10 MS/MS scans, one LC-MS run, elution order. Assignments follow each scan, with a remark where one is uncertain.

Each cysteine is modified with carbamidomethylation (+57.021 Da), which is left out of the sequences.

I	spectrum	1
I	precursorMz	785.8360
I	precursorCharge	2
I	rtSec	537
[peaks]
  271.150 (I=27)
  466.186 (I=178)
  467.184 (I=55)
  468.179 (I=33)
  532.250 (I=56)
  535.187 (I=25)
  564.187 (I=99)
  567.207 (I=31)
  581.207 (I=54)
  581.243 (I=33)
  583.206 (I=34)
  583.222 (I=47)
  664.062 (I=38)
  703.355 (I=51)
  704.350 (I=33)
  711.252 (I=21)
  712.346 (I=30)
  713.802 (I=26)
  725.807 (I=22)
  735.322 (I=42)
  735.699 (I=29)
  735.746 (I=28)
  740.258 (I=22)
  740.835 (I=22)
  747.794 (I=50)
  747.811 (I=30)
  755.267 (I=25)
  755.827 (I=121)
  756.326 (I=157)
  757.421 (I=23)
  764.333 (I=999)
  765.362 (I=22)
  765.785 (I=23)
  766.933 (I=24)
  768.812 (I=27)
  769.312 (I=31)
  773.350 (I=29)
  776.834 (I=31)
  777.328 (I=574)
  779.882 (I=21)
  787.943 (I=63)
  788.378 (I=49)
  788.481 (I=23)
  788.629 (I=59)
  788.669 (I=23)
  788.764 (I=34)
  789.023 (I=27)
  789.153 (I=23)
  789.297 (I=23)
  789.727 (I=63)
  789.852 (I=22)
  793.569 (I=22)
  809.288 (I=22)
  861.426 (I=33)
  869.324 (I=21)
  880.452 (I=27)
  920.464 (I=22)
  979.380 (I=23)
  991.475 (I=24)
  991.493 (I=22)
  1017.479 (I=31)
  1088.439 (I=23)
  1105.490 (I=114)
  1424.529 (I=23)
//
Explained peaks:
466.19 → y(3) +CMR
581.21 → y(4) +D
271.15 → b(2) +RN
703.36 → b(5) +NFK[Carbamyl]
861.43 → b(7) +SA
1105.49 → b(9) +ED
564.19 → y(4)-NH3
776.83 → precursor-H2O++
777.33 → precursor-NH3++
Suggested sequence: RNNFK[Carbamyl]SAEDCMR
Match probability: 0.40
Close rivals: something else (0.60)

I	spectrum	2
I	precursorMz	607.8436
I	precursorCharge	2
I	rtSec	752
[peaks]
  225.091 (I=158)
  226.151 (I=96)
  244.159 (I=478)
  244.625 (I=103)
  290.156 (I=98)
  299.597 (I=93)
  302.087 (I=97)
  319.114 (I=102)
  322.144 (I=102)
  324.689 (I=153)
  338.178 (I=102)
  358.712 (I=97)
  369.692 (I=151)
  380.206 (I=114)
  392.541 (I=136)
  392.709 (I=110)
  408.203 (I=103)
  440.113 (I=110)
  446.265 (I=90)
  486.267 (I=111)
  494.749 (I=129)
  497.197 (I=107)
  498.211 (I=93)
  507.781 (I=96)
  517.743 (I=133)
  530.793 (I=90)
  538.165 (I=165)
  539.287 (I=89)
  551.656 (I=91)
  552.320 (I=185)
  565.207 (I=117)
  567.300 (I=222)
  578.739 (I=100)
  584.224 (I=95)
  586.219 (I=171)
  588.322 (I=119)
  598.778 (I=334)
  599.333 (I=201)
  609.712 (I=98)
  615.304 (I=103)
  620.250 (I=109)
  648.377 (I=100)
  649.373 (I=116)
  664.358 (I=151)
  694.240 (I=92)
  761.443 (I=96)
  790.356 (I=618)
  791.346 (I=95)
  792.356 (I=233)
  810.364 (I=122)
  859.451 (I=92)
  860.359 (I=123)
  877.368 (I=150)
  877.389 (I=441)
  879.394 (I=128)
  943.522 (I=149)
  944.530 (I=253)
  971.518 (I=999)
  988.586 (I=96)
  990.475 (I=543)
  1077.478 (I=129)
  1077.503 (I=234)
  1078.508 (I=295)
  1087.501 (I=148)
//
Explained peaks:
244.16 → y(2) +PK
567.30 → y(5) +PPE
664.36 → y(6) +P
507.78 → y(9)++ +RPP
648.38 → b(6)
324.69 → b(6)++
971.52 → b(9) +PPE
486.27 → b(9)++
226.15 → y(2)-H2O
943.52 → a(9)
599.33 → precursor-NH3++
Suggested sequence: VTRPPPPPEPK
Match probability: 0.60
Close rivals: something else (0.40)

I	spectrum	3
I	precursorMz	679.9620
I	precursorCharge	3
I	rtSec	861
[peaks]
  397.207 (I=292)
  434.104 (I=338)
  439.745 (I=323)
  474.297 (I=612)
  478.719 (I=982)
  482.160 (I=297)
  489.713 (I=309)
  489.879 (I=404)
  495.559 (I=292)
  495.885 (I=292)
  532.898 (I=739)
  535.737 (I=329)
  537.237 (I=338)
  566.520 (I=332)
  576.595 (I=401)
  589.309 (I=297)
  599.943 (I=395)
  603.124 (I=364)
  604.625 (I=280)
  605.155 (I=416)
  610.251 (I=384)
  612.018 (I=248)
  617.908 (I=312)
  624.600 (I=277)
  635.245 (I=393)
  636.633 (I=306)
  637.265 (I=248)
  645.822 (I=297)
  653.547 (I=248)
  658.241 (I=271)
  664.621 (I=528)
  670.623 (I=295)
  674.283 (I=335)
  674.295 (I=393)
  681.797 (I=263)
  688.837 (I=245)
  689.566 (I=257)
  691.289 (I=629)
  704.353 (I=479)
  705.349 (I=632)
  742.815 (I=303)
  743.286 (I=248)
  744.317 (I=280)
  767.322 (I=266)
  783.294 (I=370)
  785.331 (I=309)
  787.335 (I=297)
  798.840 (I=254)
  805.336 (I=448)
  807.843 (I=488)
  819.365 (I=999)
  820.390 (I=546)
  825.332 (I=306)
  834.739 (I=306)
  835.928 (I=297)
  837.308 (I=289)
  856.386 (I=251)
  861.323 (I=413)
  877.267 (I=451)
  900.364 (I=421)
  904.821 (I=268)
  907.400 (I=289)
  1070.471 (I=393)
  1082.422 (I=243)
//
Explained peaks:
474.30 → y(4)
704.35 → y(6) +DD
819.37 → y(7) +D
478.72 → y(8)++ +H
1070.47 → y(10) +GG
535.74 → y(10)++
674.30 → y(12)++ +NY
742.82 → y(13)++ +H
691.29 → b(6)
805.34 → b(7) +N
610.25 → b(11)++
787.34 → b(7)-H2O
674.28 → precursor-NH3+++
Suggested sequence: [Glu->pyro-Glu]-EEAIEHNYGGHDDDLSVR
Match probability: 0.30
Close rivals: something else (0.70)

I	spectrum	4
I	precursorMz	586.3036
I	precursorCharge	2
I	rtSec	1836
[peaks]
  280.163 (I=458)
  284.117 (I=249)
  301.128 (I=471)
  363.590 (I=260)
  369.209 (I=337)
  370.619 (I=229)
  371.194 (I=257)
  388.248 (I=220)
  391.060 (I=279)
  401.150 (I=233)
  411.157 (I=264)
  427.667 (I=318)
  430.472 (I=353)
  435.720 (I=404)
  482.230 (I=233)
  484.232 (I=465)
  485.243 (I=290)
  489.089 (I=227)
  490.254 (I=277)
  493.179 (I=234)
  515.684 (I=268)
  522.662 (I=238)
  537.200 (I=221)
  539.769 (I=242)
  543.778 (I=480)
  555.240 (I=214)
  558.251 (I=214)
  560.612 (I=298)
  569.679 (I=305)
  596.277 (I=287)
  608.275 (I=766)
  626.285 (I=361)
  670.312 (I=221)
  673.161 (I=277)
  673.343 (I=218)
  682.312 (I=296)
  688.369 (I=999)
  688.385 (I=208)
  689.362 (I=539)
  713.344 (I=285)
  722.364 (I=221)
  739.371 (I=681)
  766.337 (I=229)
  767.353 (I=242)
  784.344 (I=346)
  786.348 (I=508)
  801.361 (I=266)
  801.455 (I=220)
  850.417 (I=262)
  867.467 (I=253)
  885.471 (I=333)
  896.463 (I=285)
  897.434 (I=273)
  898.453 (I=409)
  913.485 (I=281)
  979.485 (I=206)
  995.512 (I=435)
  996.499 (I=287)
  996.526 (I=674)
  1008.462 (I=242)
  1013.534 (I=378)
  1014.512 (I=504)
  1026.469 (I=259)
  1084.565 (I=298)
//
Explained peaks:
388.25 → y(3) +IQK
688.39 → y(5) +WN
801.46 → y(6) +L
1013.53 → y(8) +ET[Dehydrated]
1084.57 → y(9) +A
484.23 → b(5)
670.31 → b(6) +W
784.34 → b(7) +N
897.43 → b(8) +I
867.47 → y(7)-NH3
995.51 → y(8)-H2O
996.50 → y(8)-NH3
766.34 → b(7)-H2O
1008.46 → b(9)-NH3
Suggested sequence: SAET[Dehydrated]LWNIQK
Match probability: 0.50
Close rivals: SAE[Dehydrated]TLWNIQK (0.40)

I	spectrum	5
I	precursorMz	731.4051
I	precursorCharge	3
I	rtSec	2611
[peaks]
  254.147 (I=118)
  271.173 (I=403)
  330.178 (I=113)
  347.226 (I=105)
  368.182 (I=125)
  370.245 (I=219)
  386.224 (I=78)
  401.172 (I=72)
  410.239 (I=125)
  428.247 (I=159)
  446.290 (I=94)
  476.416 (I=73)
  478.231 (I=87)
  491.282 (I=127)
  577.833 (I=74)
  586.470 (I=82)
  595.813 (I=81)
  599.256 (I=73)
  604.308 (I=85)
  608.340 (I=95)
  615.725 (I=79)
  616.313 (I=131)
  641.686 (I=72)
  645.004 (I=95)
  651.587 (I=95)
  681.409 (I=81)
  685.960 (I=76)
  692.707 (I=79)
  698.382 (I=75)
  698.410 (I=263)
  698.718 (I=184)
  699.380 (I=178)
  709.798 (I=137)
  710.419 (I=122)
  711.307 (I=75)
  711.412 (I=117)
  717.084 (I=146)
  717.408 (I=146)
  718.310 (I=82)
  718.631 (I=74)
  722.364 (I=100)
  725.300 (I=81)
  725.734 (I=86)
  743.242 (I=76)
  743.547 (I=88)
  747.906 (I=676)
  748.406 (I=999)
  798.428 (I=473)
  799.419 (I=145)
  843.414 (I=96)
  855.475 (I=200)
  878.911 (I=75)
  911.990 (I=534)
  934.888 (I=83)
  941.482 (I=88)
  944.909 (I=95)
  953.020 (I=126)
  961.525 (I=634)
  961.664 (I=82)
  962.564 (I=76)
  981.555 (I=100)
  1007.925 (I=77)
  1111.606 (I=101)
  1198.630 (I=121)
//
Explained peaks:
347.23 → y(3) +TVK
446.29 → y(4) +V
981.56 → y(9)
491.28 → y(9)++
699.38 → y(13)++
747.91 → y(14)++ +P
798.43 → y(15)++ +T
911.99 → y(18)++ +GGL
961.53 → y(19)++ +V
698.38 → y(20)+++ +K[Carbamyl]
271.17 → b(2) +VK[Carbamyl]
370.25 → b(3) +V
698.41 → b(7)
953.02 → y(19)-NH3++
254.15 → b(2)-NH3
410.24 → b(4)-NH3
725.73 → precursor-NH3+++
698.72 → y(20)+++ M+1
748.41 → y(14)++ M+1
Suggested sequence: VK[Carbamyl]VGGLTPSLSEPHSTLVTVK
Match probability: 0.40
Close rivals: something else (0.60)

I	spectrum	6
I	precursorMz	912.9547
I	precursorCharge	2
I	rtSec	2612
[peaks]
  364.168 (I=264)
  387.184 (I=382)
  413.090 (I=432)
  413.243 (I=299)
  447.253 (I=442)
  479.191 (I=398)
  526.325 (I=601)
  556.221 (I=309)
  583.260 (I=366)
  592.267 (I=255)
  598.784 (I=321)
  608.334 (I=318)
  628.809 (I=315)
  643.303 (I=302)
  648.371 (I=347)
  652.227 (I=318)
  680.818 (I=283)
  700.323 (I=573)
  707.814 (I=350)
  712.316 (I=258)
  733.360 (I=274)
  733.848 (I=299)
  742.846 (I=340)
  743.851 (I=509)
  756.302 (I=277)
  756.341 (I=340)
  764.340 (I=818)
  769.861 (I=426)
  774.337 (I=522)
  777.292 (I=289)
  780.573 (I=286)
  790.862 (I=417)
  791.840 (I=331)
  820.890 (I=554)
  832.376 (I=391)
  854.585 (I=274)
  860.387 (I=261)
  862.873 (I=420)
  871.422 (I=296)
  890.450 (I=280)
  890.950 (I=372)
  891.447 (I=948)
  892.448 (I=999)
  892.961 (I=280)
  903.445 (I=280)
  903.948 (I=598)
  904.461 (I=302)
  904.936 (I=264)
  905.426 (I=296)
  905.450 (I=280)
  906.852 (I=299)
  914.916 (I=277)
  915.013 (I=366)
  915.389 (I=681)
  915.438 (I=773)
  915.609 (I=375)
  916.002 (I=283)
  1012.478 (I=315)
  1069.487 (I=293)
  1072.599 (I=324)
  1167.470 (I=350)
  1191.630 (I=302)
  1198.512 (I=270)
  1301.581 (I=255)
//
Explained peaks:
364.17 → y(3) +CGK
479.19 → y(4) +D
592.27 → y(5) +I
1012.48 → y(9)
1198.51 → y(11) +GE
764.34 → y(14)++ +GK[Carbamyl]T
820.89 → y(15)++ +I
526.33 → b(5)
832.38 → y(8)-NH3
608.33 → b(12)-H2O++
903.95 → precursor-H2O++
904.46 → precursor-NH3++
Suggested sequence: LAIGK[Carbamyl]TGEYSGIIDCGK
Match probability: 0.40
Close rivals: something else (0.60)

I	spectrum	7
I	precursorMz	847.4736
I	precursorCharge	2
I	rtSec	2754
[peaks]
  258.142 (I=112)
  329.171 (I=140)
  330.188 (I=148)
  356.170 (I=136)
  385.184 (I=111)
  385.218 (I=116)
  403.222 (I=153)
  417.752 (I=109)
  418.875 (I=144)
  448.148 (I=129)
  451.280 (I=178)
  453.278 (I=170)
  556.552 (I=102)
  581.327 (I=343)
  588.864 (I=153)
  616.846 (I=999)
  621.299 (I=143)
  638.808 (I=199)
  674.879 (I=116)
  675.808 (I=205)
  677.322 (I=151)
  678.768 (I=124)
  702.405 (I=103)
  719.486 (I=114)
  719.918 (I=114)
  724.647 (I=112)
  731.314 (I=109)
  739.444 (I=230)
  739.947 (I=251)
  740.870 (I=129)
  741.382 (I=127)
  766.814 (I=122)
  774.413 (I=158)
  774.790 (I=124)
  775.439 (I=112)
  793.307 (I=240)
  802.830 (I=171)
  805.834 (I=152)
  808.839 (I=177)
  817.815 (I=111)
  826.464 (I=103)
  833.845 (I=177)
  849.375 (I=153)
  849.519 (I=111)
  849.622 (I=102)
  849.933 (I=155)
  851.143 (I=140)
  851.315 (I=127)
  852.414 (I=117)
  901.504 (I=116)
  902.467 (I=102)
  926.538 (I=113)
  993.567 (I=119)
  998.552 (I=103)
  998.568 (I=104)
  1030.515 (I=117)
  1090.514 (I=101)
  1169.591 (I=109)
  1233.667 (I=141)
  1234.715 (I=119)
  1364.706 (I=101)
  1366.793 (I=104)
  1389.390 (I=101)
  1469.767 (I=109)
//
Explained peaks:
901.50 → y(9)
998.57 → y(10) +P
739.44 → y(14)++
993.57 → b(9)
581.33 → b(11)++ +PA
616.85 → b(12)++ +A
774.41 → b(15)++ +MLA
775.44 → b(7)-H2O
739.95 → y(14)++ M+1
Suggested sequence: SELPIRPVTPAAMLAK
Match probability: 0.55
Close rivals: something else (0.45)

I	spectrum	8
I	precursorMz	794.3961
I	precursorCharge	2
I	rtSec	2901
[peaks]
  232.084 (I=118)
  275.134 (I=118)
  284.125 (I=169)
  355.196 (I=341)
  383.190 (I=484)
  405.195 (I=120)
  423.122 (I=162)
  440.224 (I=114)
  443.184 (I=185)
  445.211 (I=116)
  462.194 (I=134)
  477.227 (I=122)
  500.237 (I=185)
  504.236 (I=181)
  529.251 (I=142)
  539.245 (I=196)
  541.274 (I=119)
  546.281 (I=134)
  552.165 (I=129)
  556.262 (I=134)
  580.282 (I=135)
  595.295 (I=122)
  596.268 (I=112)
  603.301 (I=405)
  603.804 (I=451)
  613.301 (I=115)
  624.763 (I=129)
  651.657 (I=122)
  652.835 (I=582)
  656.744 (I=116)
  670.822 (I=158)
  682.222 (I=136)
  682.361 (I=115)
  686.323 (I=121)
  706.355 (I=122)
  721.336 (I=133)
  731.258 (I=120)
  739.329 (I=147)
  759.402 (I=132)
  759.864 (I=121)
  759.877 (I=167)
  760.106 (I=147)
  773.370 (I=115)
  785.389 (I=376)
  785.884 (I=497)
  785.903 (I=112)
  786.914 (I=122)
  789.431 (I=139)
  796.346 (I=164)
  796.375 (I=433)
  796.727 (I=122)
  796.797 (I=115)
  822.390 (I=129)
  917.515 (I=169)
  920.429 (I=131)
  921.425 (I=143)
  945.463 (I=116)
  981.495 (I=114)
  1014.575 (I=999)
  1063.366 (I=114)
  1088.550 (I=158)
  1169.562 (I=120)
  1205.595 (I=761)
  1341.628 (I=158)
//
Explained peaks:
500.24 → y(4)
1205.60 → y(10)
603.30 → y(10)++
652.84 → y(11)++ +V
284.13 → b(3) +APD
383.19 → b(4) +V
739.33 → b(7) +PQM
1088.55 → b(10) +HVI
670.82 → b(12)++ +DH
721.34 → b(13)++ +T
355.20 → a(4)
785.39 → precursor-H2O++
785.88 → precursor-NH3++
603.80 → y(10)++ M+1
Suggested sequence: APDVPQMHVIDHTK
Match probability: 0.30
Close rivals: something else (0.70)

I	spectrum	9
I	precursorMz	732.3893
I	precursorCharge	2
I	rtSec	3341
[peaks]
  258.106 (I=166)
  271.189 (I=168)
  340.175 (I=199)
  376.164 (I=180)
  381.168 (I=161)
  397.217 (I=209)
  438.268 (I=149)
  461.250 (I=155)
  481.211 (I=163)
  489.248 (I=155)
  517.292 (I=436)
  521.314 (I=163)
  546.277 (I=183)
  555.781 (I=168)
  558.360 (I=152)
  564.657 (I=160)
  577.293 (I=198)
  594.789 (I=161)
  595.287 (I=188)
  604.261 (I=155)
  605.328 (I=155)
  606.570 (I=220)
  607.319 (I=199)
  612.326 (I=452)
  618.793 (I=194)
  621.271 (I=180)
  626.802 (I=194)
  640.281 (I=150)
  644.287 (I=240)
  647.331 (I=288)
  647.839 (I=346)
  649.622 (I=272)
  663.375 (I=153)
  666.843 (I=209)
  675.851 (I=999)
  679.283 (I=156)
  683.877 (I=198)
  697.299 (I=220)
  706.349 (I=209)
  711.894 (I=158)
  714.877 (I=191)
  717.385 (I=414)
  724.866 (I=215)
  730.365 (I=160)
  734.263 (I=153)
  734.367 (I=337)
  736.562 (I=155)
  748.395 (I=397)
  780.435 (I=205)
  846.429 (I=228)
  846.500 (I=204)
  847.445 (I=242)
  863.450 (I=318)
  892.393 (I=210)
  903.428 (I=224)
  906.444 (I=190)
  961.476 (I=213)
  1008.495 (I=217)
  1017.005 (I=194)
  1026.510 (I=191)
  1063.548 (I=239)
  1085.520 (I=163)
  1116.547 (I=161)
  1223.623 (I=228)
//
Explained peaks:
517.29 → y(5)
863.45 → y(8) +FAQ
1026.51 → y(9) +Y
647.33 → y(12)++ +ALT[Dehydrated]
675.85 → y(13)++ +G
438.27 → b(5)
748.40 → b(7) +YF
846.43 → y(8)-NH3
1008.50 → y(9)-H2O
546.28 → y(10)-H2O++
666.84 → y(13)-H2O++
258.11 → int ADA
Suggested sequence: IGALT[Dehydrated]YFAQADALK
Match probability: 0.35
Close rivals: something else (0.65)

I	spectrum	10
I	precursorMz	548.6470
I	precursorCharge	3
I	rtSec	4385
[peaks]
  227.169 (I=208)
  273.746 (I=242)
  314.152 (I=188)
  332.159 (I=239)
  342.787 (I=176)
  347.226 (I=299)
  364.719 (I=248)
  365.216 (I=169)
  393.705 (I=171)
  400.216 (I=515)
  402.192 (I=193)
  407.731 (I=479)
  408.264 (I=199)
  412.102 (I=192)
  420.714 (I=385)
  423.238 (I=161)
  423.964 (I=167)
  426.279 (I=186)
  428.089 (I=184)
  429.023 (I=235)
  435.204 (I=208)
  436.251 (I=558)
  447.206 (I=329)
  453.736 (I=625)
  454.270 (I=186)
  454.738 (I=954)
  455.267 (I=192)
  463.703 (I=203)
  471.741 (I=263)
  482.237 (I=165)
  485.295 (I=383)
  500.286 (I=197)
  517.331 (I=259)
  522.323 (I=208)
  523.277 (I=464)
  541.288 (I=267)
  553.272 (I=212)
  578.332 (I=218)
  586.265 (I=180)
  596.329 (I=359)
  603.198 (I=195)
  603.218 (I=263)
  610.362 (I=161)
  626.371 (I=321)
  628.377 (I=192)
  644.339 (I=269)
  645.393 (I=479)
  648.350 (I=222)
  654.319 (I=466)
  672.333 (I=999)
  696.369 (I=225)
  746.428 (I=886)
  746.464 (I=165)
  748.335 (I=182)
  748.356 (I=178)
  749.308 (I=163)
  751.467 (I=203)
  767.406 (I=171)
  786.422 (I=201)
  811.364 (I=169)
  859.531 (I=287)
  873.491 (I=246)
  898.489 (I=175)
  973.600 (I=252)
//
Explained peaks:
347.23 → y(3) +ISK
517.33 → y(5) +GL
645.39 → y(6) +Q
746.43 → y(7) +T
859.53 → y(8) +I
454.27 → b(5)
541.29 → b(6) +S
672.33 → b(7) +M
898.49 → b(9) +LI
628.38 → y(6)-NH3
364.72 → y(7)-H2O++
365.22 → y(7)-NH3++
436.25 → b(5)-H2O
523.28 → b(6)-H2O
654.32 → b(7)-H2O
767.41 → b(8)-H2O
644.34 → a(7)
314.15 → int SML-H2O
332.16 → int SML
400.22 → int ITQG
Suggested sequence: PLAATSMLITQGLISK
Match probability: 0.99

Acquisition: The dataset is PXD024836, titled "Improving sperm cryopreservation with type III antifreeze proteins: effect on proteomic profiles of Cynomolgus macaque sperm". Experimental condition: organism: Macaca fascicularis; material: sperm. Cleaved with trypsin. Acquisition was done on timsTOF Pro.